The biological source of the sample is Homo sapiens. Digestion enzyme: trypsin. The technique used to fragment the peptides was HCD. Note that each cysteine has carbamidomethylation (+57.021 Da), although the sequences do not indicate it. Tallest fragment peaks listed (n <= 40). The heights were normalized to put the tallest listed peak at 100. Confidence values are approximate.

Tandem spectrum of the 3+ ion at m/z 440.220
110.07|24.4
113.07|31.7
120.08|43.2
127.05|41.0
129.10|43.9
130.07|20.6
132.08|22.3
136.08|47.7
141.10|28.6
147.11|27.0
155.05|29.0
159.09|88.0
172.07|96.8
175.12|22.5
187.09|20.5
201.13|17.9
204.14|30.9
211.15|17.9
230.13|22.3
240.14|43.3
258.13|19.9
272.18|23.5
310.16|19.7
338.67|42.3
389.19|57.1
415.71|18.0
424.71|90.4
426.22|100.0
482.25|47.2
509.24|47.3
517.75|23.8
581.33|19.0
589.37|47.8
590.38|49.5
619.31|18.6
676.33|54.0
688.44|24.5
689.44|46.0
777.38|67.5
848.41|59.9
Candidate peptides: {"GNLWATGHFMGK": 0.99}
Bond coverage: 9 of 11 | Species: Homo sapiens | Measured neutral mass: 1317.638 Da
Fragment assignments: 110.07 [imm(H)], 120.08 [imm(F)], 129.10 [y1-H2O], 147.11 [y1], 155.05 [b2-NH3], 159.09 [imm(W)], 172.07 [b2], 204.14 [y2], 230.13 [internal WA-CO], 258.13 [internal WA], 310.16 [y5++], 338.67 [y6++], 389.19 [y7++], 415.71 [y8-H2O++], 424.71 [y8++], 482.25 [y4], 509.24 [y9-NH3++], 517.75 [y9++], 619.31 [y5], 676.33 [y6], 777.38 [y7], 848.41 [y8]